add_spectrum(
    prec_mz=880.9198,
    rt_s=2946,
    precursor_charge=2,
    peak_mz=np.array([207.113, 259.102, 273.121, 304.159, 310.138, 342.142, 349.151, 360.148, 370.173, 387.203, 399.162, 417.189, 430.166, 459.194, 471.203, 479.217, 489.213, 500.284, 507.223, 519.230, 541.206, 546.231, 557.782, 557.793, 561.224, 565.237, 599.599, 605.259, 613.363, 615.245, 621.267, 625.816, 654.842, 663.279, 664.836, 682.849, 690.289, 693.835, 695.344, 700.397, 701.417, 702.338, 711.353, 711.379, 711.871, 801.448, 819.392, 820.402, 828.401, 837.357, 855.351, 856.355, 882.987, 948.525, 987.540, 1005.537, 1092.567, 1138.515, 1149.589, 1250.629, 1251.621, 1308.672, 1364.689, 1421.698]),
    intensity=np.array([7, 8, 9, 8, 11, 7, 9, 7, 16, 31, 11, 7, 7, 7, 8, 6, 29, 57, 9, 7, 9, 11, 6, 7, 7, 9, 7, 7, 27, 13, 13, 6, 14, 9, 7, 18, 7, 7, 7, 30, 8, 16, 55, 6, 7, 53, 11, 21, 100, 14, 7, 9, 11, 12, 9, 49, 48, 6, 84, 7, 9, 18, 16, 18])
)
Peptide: SFGGGTGSGFTSLLM[Carbamidomethyl]ER (very low) / [Carbamidomethyl]-SFGGGTGSGFTSLLMER (very low)
Same sequence; the site is what is uncertain.
Assigned peaks (best match):
| m/z | ion |
|---|---|
| 207.113 | a_2 |
| 273.121 | GGGT internal |
| 304.159 | y_2 |
| 349.151 | b_4 |
| 489.213 | b_6-H2O |
| 507.223 | b_6 |
| 546.231 | b_7-H2O |
| 690.289 | b_9-H2O |
| 828.401 | y_16-H2O²⁺ |
| 837.357 | b_10-H2O |
| 855.351 | b_10 |
| 1092.567 | y_9-H2O |
| 1138.515 | b_13-H2O |
| 1251.621 | b_14-H2O |

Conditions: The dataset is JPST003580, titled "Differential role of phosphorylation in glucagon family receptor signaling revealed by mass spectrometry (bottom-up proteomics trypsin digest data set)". The origin of the sample is Homo sapiens. Sample details: strain: FreeStyle 293-F; material: cells; treatment: vehicle (DMSO); time: 10 min. Enzyme used for proteolysis: trypsin.